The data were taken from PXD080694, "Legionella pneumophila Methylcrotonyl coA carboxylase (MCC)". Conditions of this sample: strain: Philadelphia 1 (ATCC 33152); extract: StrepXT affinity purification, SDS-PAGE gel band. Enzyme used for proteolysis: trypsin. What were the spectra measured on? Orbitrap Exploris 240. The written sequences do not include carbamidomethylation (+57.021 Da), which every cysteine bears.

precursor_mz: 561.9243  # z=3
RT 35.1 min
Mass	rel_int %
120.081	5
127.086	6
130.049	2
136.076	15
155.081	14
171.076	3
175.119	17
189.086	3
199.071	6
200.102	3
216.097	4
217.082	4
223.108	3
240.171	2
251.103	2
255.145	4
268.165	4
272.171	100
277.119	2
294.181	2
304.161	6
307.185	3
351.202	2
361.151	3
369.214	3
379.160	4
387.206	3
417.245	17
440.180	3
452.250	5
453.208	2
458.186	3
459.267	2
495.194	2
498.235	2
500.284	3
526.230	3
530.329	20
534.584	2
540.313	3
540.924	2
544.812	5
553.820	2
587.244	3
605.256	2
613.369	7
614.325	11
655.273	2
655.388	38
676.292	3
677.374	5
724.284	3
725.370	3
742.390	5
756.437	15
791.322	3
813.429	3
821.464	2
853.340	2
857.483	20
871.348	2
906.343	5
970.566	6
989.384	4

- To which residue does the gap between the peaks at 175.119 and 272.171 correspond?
  With a residue mass of 97.053, proline (P) matches the gap of 97.052.

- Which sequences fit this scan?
  YSQFESEAQNIDPR, probability 0.99

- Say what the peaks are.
  175.119 y(1) | 272.171 y(2) | 500.284 y(4) | 614.325 y(5) | 742.390 y(6) | 813.429 y(7) | 251.103 b(2) | 379.160 b(3) | 526.230 b(4) | 655.273 b(5) | 871.348 b(7) | 255.145 y(2)-NH3 | 361.151 b(3)-H2O | 853.340 b(7)-H2O | 223.108 a(2) | 498.235 a(4) | 189.086 internal ES-CO | 199.071 internal ES-H2O | 200.102 internal AQ | 216.097 internal SQ | 217.082 internal ES | 277.119 internal FE | 120.081 immonium F | 136.076 immonium Y
Looks chimeric with: GPLTTPVGGGIR [z=2] - 155.081 b(2) | 268.165 b(3) | 369.214 b(4) | 459.267 y(5) | 655.388 y(7) | 756.437 y(8) | 857.483 y(9) | 970.566 y(10)